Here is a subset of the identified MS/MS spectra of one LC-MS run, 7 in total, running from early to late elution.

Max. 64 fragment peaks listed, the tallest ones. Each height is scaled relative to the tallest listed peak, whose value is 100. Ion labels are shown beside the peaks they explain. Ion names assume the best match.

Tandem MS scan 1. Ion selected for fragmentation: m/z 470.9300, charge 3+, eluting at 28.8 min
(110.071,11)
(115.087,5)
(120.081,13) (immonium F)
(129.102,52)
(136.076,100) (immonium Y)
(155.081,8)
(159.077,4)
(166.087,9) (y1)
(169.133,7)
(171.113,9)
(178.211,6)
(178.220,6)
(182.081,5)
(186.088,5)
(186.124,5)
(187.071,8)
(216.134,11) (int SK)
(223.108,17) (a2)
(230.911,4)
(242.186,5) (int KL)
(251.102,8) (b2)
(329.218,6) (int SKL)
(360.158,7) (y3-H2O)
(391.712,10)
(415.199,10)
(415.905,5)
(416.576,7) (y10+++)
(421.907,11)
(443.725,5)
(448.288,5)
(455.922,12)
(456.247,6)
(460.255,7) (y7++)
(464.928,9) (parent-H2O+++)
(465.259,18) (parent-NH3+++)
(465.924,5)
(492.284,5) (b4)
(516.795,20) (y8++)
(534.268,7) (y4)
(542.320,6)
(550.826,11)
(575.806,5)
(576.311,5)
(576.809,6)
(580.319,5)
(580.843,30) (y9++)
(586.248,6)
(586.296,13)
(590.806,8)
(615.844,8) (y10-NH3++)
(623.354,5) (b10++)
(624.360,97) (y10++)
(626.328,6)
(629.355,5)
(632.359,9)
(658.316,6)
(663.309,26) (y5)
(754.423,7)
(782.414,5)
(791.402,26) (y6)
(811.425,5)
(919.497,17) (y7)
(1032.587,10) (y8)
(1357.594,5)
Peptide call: YSKLKKERPDF
Confidence: firm, 99%

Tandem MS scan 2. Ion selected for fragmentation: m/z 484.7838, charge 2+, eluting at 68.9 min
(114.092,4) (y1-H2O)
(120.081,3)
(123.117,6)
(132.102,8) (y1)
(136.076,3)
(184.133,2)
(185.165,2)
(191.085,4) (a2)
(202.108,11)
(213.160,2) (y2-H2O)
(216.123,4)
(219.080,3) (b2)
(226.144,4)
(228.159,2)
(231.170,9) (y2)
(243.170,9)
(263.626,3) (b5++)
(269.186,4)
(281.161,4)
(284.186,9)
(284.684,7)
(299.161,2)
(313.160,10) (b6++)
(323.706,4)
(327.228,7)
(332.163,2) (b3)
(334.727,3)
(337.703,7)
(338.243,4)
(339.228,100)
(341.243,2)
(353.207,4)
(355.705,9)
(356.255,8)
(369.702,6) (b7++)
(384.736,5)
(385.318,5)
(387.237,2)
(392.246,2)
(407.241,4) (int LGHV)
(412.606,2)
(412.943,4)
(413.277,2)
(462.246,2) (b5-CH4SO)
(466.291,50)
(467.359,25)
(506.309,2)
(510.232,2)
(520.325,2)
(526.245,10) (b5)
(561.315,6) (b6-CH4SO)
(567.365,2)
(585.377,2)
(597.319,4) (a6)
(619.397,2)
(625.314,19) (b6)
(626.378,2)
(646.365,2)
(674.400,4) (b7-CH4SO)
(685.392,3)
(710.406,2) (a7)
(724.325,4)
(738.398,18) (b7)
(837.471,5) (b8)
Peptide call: M(+15.99)ALGHVIVL
Confidence: firm, 99%

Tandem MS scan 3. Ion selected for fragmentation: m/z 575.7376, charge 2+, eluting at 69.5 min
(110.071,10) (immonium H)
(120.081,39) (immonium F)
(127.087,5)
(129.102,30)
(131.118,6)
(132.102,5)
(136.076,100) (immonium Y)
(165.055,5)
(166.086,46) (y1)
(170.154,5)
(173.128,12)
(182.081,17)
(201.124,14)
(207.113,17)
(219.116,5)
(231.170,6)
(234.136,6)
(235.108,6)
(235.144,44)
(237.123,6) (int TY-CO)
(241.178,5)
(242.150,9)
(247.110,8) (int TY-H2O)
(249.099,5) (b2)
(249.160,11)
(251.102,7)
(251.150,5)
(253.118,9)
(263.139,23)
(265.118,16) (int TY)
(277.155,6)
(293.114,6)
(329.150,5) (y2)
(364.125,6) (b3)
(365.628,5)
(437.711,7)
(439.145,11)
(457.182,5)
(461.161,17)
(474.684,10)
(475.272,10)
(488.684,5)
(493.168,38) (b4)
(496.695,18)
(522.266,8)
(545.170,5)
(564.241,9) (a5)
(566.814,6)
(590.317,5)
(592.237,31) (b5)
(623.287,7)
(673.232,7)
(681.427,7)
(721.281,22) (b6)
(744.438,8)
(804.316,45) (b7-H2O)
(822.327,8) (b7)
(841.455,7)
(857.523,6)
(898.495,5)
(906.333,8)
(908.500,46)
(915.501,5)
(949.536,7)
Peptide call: (-17.03)-QHDEVETYF
Confidence: firm, 99%

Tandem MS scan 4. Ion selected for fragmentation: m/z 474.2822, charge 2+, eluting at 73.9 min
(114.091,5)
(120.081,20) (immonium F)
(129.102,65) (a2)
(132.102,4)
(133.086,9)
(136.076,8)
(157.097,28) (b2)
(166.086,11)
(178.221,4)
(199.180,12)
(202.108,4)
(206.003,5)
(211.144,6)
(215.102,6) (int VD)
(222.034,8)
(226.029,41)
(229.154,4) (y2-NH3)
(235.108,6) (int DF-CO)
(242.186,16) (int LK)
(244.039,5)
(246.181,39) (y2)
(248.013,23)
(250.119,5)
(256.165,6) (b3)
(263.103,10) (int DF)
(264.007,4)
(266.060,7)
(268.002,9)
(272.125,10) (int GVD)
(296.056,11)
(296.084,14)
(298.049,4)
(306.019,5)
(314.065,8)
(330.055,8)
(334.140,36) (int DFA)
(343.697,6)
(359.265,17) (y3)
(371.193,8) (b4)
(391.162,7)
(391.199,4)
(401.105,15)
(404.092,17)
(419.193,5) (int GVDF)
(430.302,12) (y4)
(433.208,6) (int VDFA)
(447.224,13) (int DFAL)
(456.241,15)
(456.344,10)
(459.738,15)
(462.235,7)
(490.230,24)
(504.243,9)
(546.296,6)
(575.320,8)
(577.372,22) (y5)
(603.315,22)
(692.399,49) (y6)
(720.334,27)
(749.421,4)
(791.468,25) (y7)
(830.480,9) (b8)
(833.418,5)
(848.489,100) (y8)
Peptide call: VGVDFALKV
Confidence: firm, 99%

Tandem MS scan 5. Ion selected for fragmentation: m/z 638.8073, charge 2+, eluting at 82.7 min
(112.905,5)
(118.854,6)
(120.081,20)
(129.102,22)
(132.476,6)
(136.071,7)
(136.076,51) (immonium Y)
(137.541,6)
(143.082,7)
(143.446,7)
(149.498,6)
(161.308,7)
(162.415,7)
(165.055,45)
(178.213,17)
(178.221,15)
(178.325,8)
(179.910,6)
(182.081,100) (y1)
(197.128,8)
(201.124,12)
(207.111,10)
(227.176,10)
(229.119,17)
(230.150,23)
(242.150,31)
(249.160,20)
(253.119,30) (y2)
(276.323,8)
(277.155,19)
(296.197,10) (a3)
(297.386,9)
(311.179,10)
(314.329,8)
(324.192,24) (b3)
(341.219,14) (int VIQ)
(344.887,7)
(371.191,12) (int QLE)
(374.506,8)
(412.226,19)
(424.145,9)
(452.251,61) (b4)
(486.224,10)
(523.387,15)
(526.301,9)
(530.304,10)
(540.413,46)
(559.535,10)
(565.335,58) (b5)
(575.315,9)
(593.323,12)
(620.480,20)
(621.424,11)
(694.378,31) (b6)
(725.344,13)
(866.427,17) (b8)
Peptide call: (-17.03)-QVIQLEDGSAAY
Confidence: firm, 99%

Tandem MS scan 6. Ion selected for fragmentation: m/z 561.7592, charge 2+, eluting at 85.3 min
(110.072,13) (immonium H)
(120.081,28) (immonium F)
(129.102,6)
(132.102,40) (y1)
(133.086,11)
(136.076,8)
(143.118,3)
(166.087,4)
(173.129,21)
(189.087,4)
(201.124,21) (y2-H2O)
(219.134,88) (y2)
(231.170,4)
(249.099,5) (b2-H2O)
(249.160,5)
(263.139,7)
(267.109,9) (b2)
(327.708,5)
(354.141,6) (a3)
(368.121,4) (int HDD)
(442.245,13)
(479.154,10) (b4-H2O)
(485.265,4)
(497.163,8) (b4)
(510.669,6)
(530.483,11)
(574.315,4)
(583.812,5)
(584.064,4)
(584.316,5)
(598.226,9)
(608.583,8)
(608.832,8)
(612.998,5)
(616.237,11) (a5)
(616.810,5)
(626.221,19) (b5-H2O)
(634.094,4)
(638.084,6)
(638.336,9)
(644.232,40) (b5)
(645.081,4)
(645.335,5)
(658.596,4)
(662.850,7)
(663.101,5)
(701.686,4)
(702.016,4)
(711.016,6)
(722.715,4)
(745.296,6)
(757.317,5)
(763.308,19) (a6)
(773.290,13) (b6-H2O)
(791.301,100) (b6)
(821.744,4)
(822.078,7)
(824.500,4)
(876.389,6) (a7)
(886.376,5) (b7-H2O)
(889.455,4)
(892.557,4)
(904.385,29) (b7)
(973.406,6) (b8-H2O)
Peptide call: EHDDFFISL
Confidence: firm, 99%

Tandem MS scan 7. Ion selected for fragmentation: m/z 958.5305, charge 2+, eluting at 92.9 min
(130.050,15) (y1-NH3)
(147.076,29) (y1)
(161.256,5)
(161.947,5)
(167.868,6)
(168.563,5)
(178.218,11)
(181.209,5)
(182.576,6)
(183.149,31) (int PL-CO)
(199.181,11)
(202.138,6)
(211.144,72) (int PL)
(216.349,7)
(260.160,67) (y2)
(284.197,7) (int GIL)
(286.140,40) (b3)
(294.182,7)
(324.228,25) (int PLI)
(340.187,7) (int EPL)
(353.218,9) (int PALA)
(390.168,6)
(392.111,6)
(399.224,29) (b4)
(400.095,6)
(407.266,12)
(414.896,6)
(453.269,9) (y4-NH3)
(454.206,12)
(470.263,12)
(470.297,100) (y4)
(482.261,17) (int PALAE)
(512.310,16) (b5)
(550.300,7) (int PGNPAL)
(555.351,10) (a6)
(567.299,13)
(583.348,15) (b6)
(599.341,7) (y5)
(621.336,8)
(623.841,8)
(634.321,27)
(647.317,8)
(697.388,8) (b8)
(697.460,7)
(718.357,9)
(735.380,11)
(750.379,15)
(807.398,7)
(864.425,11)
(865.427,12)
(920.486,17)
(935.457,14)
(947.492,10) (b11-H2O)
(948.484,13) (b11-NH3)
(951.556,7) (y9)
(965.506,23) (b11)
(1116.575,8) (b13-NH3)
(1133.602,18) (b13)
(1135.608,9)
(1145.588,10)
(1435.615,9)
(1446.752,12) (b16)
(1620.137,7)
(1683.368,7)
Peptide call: DGILIAGGPGNPALAEPLIQ
Confidence: firm, 99%

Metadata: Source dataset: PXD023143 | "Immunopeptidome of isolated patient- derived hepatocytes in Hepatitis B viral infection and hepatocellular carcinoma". Source species: Homo sapiens. The study maps HLA class I peptides presented by primary hepatocytes isolated from liver tissue of patients with HBV infection and/or hepatocellular carcinoma, to find HBV-derived and tumour-associated antigen peptides for immunotherapy. Hepatocytes from tumour-free and tumour tissues were isolated without perfusion, HLA-I complexes were immunoprecipitated, and the eluted peptides were identified by LC-MS/MS. Experimental condition: extract: HLA-I bound peptides (immunoprecipitation). Measurement was carried out with no protease digestion. The fragmentation method was HCD, and the measurements were made on Orbitrap Fusion Lumos.